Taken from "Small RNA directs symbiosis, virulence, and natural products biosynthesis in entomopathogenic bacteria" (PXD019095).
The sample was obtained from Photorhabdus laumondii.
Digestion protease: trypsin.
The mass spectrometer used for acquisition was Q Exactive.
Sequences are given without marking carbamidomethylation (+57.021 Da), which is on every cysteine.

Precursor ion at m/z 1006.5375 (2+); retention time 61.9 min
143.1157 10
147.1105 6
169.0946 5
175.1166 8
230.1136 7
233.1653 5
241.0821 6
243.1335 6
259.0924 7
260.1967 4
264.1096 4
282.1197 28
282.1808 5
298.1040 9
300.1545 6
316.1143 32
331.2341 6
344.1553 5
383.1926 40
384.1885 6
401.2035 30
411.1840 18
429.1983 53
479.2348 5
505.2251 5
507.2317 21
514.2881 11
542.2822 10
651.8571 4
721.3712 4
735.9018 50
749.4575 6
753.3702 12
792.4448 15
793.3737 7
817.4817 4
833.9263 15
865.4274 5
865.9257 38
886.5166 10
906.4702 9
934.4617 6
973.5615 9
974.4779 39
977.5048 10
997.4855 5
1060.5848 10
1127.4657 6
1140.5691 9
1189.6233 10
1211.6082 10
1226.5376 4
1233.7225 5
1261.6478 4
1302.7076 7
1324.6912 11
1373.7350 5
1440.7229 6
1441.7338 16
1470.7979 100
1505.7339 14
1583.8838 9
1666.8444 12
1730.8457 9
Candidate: EEGIIPALESSHALAYALK
Confidence: very high
Mods: none
Calculated monoisotopic mass: 2011.0626 Da
Bond coverage: 13 of 18
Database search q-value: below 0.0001
Species: Photorhabdus laumondii
Observed mass: 2011.060 Da
Residues whose order the peaks leave open: A13-Y16
Identified fragments:
143.1157 10 n/a
147.1105 6 y1
169.0946 5 internal-PA
175.1166 8 n/a
230.1136 7 n/a
233.1653 5 n/a
241.0821 6 b2-H2O
243.1335 6 internal-LE
259.0924 7 b2
260.1967 4 y2
264.1096 4 n/a
282.1197 28 n/a
282.1808 5 internal-IPA
298.1040 9 b3-H2O
300.1545 6 internal-EGI
316.1143 32 b3
331.2341 6 y3
344.1553 5 n/a
383.1926 40 n/a
384.1885 6 n/a
401.2035 30 a4
411.1840 18 b4-H2O
429.1983 53 b4
479.2348 5 n/a
505.2251 5 n/a
507.2317 21 n/a
514.2881 11 a5
542.2822 10 b5
651.8571 4 y12++
721.3712 4 n/a
735.9018 50 y14++
749.4575 6 y7
753.3702 12 n/a
792.4448 15 y15++
793.3737 7 n/a
817.4817 4 n/a
833.9263 15 n/a
865.4274 5 n/a
865.9257 38 n/a
886.5166 10 y8
906.4702 9 n/a
934.4617 6 n/a
973.5615 9 n/a
974.4779 39 n/a
977.5048 10 n/a
997.4855 5 n/a
1060.5848 10 y10
1127.4657 6 n/a
1140.5691 9 n/a
1189.6233 10 y11
1211.6082 10 n/a
1226.5376 4 n/a
1233.7225 5 n/a
1261.6478 4 n/a
1302.7076 7 y12
1324.6912 11 n/a
1373.7350 5 y13
1440.7229 6 n/a
1441.7338 16 n/a
1470.7979 100 y14
1505.7339 14 n/a
1583.8838 9 y15
1666.8444 12 n/a
1730.8457 9 n/a